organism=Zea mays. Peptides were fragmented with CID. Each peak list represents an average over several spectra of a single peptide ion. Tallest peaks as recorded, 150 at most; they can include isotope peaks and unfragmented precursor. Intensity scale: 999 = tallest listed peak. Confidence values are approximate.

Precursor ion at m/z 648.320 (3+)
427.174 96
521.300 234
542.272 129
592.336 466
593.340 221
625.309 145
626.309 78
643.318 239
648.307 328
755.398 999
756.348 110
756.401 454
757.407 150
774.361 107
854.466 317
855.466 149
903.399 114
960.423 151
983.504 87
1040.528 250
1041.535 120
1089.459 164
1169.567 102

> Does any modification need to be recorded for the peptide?
Nope.

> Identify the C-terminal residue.
Lysine (K)

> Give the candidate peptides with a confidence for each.
VVDVETMEGEVYAVFQK (very strong, 99%)

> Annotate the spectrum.
521.300 → y4
542.272 → b5
592.336 → y5
593.340 → y5 isotope
625.309 → b6-H2O
626.309 → b6-H2O isotope
643.318 → b6
648.307 → precursor+++
755.398 → y6
756.348 → b7-H2O
756.401 → y6 isotope
757.407 → y6 2nd isotope
774.361 → b7
854.466 → y7
855.466 → y7 isotope
903.399 → b8
960.423 → b9
983.504 → y8
1040.528 → y9
1041.535 → y9 isotope
1089.459 → b10
1169.567 → y10

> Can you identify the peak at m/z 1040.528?
The signal at m/z 1040.528 corresponds to y9, namely the last 9 residues (GEVYAVFQK), charge 1+.

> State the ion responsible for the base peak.
m/z 755.398 is y6: the last 6 residues (YAVFQK), charge 1+.

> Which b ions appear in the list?
b5, b6, b7, b8, b9 and b10.